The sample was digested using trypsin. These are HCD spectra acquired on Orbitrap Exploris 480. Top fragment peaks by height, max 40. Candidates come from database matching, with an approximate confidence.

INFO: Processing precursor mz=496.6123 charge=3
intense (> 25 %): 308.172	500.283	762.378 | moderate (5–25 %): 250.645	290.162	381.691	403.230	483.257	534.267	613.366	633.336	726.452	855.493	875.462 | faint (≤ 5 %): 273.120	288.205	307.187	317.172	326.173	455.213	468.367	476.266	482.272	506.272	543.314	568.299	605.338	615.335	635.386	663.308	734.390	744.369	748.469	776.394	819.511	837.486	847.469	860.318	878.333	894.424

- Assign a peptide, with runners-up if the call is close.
  HAVPEVELLPLDR - very strong

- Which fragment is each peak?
  250.645 → y(4) 2+
273.120 → y(2)-NH3
290.162 → b(3)-H2O
307.187 → y(5) 2+
308.172 → b(3)
317.172 → b(6) 2+
326.173 → internal-VPE
381.691 → b(7) 2+
403.230 → y(3)
455.213 → internal-PEVE
482.272 → y(4)-H2O
483.257 → y(4)-NH3
500.283 → y(4)
506.272 → a(5)
534.267 → b(5)
568.299 → internal-PEVEL
605.338 → a(6)
613.366 → y(5)
633.336 → b(6)
726.452 → y(6)
744.369 → b(7)-H2O
762.378 → b(7)
837.486 → y(7)-H2O
847.469 → a(8)
855.493 → y(7)
875.462 → b(8)